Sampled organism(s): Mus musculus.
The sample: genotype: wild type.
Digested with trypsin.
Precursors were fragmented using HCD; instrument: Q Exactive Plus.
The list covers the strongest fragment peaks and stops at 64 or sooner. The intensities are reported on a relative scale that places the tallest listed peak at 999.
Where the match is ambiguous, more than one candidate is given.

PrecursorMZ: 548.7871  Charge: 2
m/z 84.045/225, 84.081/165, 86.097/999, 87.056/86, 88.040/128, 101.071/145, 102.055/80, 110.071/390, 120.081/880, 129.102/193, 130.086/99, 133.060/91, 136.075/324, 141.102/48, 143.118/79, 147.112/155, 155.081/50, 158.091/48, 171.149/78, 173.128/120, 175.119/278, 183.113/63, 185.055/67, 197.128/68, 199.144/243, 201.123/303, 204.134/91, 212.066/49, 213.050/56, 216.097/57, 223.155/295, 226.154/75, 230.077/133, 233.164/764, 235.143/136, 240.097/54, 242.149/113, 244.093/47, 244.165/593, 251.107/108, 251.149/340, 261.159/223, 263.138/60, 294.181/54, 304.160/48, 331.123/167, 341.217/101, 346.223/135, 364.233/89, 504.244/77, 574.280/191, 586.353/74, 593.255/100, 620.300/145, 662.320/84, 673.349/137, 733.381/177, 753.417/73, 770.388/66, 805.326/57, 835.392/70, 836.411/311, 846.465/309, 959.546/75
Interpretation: FIYVSQDPK
Estimated confidence: 99%
Alternatives: none close
Modifications: none
Chemical formula: C52H77N11O15
Error: -0.4 ppm
Share of listed intensity explained: 55%
Bonds covered: 5 of 8
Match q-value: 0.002
Organism: Mus musculus
Precursor neutral mass: 1095.560 Da
Cleavage: one end was not made by the enzyme
Matched peaks: 147.112: y1, 244.165: y2, 574.280: y5, 673.349: y6, 836.411: y7, 261.159: b2, 129.102: y1-H2O, 130.086: y1-NH3, 226.154: y2-H2O, 835.392: b7-H2O, 233.164: a2, 216.097: int SQ, 235.143: int YV-CO, 244.093: int QD, 263.138: int YV, 331.123: int SQD, 84.045: immonium Q-NH3, 84.081: immonium K-NH3, 86.097: immonium L/I, 88.040: immonium D, 101.071: immonium Q, 120.081: immonium F, 136.075: immonium Y